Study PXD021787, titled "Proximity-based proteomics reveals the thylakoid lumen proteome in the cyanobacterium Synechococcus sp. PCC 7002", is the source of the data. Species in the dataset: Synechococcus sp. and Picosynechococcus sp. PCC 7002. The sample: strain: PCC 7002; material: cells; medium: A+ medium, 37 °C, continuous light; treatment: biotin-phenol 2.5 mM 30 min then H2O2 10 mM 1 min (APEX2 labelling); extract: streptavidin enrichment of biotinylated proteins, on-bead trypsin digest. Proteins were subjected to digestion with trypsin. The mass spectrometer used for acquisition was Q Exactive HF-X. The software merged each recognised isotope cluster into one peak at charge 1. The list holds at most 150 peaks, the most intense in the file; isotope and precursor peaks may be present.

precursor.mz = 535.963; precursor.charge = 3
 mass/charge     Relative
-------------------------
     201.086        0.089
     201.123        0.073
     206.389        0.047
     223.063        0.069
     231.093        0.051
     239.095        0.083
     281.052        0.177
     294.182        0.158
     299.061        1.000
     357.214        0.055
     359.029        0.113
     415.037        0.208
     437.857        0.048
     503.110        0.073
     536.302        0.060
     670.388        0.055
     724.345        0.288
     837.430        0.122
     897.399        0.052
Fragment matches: y2 294.182 | y6 724.345 | y7 837.430 | b2 201.123 | b4 357.214 | b7 670.388
Likeliest peptide: LSGVIAEVIAETEFK 0.90
Formula: C73H120N16O24
Calculated monoisotopic mass: 1604.8661 Da
Intensity explained: 27%
Backbone bonds with an ion: 6 of 14
Protein: Probable cytosol aminopeptidase (pepA, B1XK83)
Stretches of unproven order: L1-S2, G3-V4, I5-E7, A10-E13, F14-K15